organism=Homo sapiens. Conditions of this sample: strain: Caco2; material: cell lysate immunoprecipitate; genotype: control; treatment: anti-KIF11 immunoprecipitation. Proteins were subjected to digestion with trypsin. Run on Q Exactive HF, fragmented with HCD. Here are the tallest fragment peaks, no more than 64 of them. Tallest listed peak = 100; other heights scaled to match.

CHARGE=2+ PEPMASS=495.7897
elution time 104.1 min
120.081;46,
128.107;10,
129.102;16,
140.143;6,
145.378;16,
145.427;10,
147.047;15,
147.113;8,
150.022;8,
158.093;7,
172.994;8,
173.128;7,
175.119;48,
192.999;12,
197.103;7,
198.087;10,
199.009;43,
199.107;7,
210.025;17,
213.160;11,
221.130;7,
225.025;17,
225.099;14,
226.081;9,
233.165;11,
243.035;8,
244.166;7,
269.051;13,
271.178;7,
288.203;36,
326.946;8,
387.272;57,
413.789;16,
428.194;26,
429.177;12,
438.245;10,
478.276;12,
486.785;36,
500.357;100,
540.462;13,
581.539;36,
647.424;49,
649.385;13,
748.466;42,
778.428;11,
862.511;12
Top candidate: QNTFLVLR - secure
PTMs: none
Monoisotopic mass: 989.5658 Da
Precursor error: -1.0 ppm
Intensity explained: 53%
Backbone bonds with an ion: 7 of 7
Species: Homo sapiens
Precursor neutral mass: 989.565 Da
Residues whose order the peaks leave open: none
Assigned peaks:
mz,ion
175.119,y(1)
288.203,y(2)
387.272,y(3)
500.357,y(4)
647.424,y(5)
748.466,y(6)
862.511,y(7)
158.093,y(1)-NH3
271.178,y(2)-NH3
225.099,b(2)-H2O
226.081,b(2)-NH3
486.785,precursor-H2O++
213.160,int(LV)
120.081,Imm-F